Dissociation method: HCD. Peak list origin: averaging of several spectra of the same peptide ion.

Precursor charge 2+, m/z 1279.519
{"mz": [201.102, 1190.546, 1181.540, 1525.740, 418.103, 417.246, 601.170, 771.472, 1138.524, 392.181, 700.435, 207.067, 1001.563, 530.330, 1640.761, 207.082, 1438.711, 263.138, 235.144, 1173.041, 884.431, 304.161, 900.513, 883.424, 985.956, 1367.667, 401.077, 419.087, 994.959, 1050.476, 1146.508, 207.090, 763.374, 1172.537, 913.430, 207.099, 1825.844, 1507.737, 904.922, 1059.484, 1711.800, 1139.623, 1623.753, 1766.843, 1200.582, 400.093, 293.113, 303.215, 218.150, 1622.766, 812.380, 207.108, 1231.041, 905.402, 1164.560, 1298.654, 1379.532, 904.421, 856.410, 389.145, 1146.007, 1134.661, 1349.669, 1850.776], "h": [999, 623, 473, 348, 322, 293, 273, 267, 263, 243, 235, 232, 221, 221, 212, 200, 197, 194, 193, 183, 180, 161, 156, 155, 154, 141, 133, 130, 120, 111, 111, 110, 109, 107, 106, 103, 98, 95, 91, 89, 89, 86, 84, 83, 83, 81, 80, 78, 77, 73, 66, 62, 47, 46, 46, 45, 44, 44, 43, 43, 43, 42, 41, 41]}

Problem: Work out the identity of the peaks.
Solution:
304.161 y2
417.246 y3
530.330 y4
700.435 y6
771.472 y7
900.513 y8
1001.563 y9
1298.654 y11
905.402 y16(2+)
263.138 b2
392.181 b3
1367.667 y12-H3PO4
1438.711 y13-H3PO4
1525.740 y14-H3PO4
763.374 y14-H3PO4(2+)
1640.761 y15-H3PO4
1711.800 y16-H3PO4
856.410 y16-H3PO4(2+)
1825.844 y17-H3PO4
913.430 y17-H3PO4(2+)
235.144 a2

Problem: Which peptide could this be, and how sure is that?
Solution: VYEY(+79.97)NADSAS(+79.97)C(+57.02)HTEAGLILER 0.85; or VY(+79.97)EYNADSAS(+79.97)C(+57.02)HTEAGLILER 0.10

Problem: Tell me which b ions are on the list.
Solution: b2 and b3.